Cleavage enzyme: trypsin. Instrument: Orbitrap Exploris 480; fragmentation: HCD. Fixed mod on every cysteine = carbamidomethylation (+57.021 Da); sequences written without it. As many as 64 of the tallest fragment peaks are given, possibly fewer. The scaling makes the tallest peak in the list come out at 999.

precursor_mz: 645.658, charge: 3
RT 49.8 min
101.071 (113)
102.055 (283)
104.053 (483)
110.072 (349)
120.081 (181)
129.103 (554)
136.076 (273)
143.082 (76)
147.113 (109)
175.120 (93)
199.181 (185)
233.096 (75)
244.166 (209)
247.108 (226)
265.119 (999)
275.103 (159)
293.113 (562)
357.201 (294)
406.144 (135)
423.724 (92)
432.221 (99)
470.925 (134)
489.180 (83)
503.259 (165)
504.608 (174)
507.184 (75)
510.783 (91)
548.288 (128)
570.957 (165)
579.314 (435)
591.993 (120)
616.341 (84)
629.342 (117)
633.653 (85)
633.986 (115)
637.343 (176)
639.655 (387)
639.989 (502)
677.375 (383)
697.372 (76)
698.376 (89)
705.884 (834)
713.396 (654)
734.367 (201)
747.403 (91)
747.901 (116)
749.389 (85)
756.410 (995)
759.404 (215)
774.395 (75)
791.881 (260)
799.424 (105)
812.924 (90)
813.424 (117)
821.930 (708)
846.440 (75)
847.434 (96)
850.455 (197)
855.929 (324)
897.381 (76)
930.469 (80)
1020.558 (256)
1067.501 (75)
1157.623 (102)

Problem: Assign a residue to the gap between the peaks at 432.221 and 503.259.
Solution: The peaks are 71.038 apart, matching alanine (A) with residue mass 71.037.

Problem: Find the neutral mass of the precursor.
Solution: The calculation (m/z − 1.00728) × 3 returns 1933.952 Da.

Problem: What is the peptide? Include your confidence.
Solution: EYMTGPVHGIHPLANGGGK 0.99

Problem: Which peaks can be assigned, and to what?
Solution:
* 265.119 = a2
* 756.410 = y16++
* 705.884 = y15++
* 821.930 = y17++
* 713.396 = y8
* 293.113 = b2
* 129.103 = y1-H2O
* 639.989 = p-NH3+++
* 104.053 = imm M
* 579.314 = y12++
* 639.655 = p-H2O+++
* 677.375 = y14++
* 110.072 = imm H
* 357.201 = y8++
* 102.055 = a1
* 136.076 = imm Y
* 1020.558 = y11
* 850.455 = y9
* 504.608 = y16+++
* 503.259 = y6
* 275.103 = b2-H2O
* 406.144 = b3-H2O
* 548.288 = y17+++
* 813.424 = y17-NH3++
* 747.901 = y16-NH3++
* 147.113 = y1
* 1157.623 = y12
* 432.221 = y5
* 510.783 = y11++
* 747.403 = y16-H2O++
* 812.924 = y17-H2O++
* 616.341 = y7
* 697.372 = y15-NH3++
* 233.096 = MT internal
* 1067.501 = b10-H2O